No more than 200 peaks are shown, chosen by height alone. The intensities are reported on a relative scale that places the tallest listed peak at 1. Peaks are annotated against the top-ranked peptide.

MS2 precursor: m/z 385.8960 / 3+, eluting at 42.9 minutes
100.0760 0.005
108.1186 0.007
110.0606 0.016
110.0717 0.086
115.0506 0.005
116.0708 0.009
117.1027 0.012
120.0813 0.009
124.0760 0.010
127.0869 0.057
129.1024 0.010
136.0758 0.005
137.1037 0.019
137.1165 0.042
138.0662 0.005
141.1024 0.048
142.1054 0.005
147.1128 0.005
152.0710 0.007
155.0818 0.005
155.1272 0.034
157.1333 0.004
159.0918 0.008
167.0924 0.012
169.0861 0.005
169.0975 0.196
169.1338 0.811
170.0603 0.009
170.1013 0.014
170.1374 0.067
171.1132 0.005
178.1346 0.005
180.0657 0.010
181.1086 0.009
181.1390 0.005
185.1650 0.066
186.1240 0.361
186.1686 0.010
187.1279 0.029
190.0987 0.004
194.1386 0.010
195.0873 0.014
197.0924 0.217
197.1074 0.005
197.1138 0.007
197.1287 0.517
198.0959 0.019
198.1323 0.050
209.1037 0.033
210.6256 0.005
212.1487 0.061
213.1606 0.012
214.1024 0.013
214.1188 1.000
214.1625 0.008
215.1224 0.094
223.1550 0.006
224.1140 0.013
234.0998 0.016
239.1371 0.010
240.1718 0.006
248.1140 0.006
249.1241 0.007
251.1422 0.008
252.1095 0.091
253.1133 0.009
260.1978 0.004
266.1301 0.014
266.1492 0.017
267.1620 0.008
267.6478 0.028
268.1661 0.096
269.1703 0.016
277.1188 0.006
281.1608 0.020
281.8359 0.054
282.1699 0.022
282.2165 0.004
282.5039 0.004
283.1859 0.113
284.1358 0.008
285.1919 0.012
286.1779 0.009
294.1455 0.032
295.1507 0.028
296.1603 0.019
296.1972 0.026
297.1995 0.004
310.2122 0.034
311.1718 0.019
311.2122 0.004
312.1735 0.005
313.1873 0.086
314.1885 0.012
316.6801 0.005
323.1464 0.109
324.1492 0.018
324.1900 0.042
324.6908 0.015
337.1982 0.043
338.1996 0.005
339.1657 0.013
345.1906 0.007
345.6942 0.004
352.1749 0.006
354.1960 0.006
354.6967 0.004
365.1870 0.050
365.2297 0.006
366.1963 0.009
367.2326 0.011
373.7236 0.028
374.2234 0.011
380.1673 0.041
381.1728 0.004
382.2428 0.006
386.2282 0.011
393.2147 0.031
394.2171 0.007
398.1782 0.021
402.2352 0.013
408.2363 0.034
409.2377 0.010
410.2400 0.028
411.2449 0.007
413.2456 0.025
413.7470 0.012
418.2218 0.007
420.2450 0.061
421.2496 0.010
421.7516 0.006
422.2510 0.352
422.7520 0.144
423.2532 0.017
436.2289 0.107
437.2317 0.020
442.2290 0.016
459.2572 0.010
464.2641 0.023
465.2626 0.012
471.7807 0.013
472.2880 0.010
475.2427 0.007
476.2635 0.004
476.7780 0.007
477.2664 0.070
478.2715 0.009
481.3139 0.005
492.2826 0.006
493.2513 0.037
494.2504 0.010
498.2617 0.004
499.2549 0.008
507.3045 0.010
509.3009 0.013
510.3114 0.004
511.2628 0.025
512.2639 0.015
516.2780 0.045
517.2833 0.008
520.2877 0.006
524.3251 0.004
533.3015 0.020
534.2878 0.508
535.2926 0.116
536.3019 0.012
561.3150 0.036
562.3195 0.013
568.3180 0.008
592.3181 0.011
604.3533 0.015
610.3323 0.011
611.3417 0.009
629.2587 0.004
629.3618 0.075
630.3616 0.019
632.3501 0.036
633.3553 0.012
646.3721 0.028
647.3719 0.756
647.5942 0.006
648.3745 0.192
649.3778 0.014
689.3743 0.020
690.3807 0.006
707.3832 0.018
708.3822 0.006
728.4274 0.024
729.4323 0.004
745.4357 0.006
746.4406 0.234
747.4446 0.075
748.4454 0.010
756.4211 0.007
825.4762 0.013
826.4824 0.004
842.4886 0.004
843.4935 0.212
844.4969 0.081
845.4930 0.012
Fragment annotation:
ion	m/z
imm. H	110.0717
internal GG	115.0506
y1-H2O	137.1165
y1	155.1272
internal GH-CO	167.0924
internal VP-CO	169.1338
internal VP-CO iso1	170.1374
internal IG	171.1132
internal HA-CO	181.1086
internal VI-CO	185.1650
a2	186.1240
internal VI-CO iso1	186.1686
a2 iso1	187.1279
y2-H2O	194.1386
internal GH	195.0873
b2-NH3	197.0924
internal VP	197.1287
internal VP iso1	198.1323
internal HA	209.1037
y4²⁺	210.6256
y2	212.1487
internal VI	213.1606
b2	214.1188
b2 iso1	215.1224
y5²⁺	239.1371
internal GGH	252.1095
internal GGH iso1	253.1133
y6²⁺	267.6478
y9³⁺	281.8359
y9³⁺ iso1	282.1699
y9³⁺ iso2	282.5039
y3	283.1859
a3	285.1919
b3-NH3	296.1603
internal VPV	296.1972
internal VPV iso1	297.1995
internal PVI	310.2122
internal NVP	311.1718
internal PVI iso1	311.2122
internal NVP iso1	312.1735
b3	313.1873
b3 iso1	314.1885
internal GGHA	323.1464
internal GGHA iso1	324.1492
y7²⁺	324.1900
y7²⁺ iso1	324.6908
internal PVIG	367.2326
y8²⁺	373.7236
y8²⁺ iso1	374.2234
a4	382.2428
b4-NH3	393.2147
b4-NH3 iso1	394.2171
y4-H2O	402.2352
b4	410.2400
b4 iso1	411.2449
y4	420.2450
y4 iso1	421.2496
y9²⁺	422.2510
y9²⁺ iso1	422.7520
y9²⁺ iso2	423.2532
y10²⁺	471.7807
y5	477.2664
y5 iso1	478.2715
b5-NH3	492.2826
y11-NH3²⁺	520.2877
y6	534.2878
y6 iso1	535.2926
internal PVIGGH	561.3150
internal PVIGGH iso1	562.3195
y7	647.3719
y7 iso1	648.3745
y7 iso2	649.3778
y8	746.4406
y8 iso1	747.4446
y8 iso2	748.4454
y9	843.4935
y9 iso1	844.4969
y9 iso2	845.4930
Candidates, best first:
  VNVPVIGGHAGK[Label:13C(6)15N(2)] (99%)
Mods: a heavy SILAC label on K12
Calculated monoisotopic mass: 1154.6651 Da
Bonds covered: 10 of 11
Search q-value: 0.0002
Taxon: Homo sapiens
Order taken from the database: V1-N2

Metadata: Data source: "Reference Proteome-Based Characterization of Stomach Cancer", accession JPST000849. organism=Homo sapiens. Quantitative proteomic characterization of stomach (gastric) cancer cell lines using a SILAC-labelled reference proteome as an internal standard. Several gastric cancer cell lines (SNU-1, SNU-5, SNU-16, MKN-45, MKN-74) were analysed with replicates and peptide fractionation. enzyme=trypsin. The instrument in this experiment was Q Exactive; ions were fragmented by HCD.